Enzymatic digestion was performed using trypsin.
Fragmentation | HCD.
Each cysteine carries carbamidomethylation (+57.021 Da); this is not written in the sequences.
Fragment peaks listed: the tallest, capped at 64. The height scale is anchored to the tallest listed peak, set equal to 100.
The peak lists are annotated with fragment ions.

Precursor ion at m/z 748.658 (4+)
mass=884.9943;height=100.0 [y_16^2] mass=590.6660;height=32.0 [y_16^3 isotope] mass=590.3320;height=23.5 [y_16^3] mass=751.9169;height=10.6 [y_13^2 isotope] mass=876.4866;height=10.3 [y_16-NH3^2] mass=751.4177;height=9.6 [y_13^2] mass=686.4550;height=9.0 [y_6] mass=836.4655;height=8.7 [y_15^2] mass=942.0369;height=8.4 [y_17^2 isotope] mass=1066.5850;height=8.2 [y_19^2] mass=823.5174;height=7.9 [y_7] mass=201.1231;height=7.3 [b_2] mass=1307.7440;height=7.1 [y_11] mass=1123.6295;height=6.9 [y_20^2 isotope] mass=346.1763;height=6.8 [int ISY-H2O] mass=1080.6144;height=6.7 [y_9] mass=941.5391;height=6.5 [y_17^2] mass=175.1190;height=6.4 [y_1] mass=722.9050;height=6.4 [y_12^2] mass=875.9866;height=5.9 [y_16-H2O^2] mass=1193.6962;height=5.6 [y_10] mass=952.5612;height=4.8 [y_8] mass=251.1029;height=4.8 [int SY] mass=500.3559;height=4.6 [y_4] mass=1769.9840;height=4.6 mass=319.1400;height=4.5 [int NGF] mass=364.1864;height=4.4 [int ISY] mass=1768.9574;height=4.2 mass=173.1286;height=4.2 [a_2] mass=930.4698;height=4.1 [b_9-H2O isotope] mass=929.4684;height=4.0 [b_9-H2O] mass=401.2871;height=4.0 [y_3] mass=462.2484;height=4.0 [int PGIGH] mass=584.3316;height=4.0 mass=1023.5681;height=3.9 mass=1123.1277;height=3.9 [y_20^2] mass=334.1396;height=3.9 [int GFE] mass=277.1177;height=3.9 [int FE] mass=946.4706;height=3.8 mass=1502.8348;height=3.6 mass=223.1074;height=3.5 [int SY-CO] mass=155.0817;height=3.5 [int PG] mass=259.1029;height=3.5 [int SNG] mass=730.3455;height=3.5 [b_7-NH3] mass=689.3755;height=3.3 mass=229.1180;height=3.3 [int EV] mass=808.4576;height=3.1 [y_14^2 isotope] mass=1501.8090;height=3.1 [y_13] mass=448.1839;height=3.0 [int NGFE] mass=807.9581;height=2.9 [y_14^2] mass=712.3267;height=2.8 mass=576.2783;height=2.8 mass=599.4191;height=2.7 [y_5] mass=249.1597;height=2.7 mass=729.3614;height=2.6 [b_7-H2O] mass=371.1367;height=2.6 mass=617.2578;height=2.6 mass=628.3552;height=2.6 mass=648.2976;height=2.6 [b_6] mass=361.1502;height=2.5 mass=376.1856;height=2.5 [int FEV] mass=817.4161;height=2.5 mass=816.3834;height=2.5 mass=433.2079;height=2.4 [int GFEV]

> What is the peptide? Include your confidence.
LSNGFEVISYIPGIGHNLQEHSVVLIR - 99%

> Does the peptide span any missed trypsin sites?
No site was missed.

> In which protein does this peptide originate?
Small ribosomal subunit protein uS12 (rpsL, Q6MJ11, Bdellovibrio bacteriovorus), residues 57 to 83.

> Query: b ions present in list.
b2 and b6.